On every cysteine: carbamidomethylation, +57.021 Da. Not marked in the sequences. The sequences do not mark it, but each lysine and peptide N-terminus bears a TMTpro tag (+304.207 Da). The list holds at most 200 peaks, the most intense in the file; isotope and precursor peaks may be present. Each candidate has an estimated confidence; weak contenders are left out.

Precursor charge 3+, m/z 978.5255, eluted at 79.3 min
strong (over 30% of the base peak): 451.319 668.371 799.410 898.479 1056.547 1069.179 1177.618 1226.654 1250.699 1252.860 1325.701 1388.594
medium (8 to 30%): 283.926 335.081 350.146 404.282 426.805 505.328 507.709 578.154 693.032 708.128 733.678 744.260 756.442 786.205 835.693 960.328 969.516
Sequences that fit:
  VTPGSTCAVFGLGGVGLSAVMGCK [0.90]
Mods: only the fixed ones
Error: +2.6 ppm
Intensity explained: 52%
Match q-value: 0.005
Residues the ladder does not order: P3-V9, F10-V15, G16-L17, G22-C23
Fragment ions: 451.319 y1, 668.371 y3, 799.410 y4, 898.479 y5, 969.516 y6, 1056.547 y7, 1226.654 y9, 404.282 b1, 505.328 b2, 1177.618 b9

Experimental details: The sample is from Homo sapiens. Conditions of this sample: run type: fraction series; extract: whole proteome (no phospho-enrichment); tmt channels: vehicle (DMSO) or ALK inhibitor (AL1), monoculture or coculture with fibroblasts, 4 replicates each; fraction: 07. The proteins had been digested by trypsin. Run on Q Exactive.